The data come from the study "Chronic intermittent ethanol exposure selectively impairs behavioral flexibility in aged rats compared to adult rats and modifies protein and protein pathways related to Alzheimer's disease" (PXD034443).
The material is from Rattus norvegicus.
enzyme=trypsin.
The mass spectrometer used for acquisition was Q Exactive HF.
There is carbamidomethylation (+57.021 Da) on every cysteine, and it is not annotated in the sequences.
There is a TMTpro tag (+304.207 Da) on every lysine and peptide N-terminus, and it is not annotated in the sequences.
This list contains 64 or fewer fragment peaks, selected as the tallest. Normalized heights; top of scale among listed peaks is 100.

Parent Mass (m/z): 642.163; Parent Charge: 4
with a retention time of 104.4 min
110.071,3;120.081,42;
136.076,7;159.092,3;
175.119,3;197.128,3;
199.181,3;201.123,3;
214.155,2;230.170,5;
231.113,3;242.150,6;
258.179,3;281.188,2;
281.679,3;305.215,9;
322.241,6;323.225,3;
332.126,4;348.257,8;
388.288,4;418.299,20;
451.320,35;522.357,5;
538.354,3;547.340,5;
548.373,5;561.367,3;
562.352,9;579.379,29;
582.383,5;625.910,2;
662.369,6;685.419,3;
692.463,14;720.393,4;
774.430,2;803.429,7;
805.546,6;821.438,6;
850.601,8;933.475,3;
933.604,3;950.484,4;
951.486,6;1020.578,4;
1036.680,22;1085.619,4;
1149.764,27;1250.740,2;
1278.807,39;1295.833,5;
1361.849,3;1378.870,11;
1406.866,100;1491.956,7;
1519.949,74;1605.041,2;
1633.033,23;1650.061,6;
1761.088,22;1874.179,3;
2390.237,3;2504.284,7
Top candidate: KLWLEQLLQLIQK (95%)
Molecular formula: C103[13C]21H208N22[15N]6O28; Calculated monoisotopic mass: 2564.6240 Da; Share of listed intensity explained: 67%; Cleavages seen: 11 of 12; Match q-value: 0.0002; Protein: [F-actin]-monooxygenase MICAL1 (Mical1, D3ZBP4); Location: 955-967; Taxon: Rattus norvegicus; Neutral mass: 2564.623 Da; Order taken from the database: K1-L2
Ions assigned:
- immonium W, 159.092
- internal QL-28, 214.155
- internal QL, 242.150
- y2-17^2, 281.679
- intact tag, 305.215
- y1, 451.320
- y2-18, 561.367
- y2-17, 562.352
- y2, 579.379
- y3, 692.463
- y4, 805.546
- b2, 850.601
- y5, 933.604
- b3, 1036.680
- b4, 1149.764
- b5, 1278.807
- a6, 1378.870
- b6, 1406.866
- a7, 1491.956
- b7, 1519.949
- a8, 1605.041
- b8, 1633.033
- b9, 1761.088
- b10, 1874.179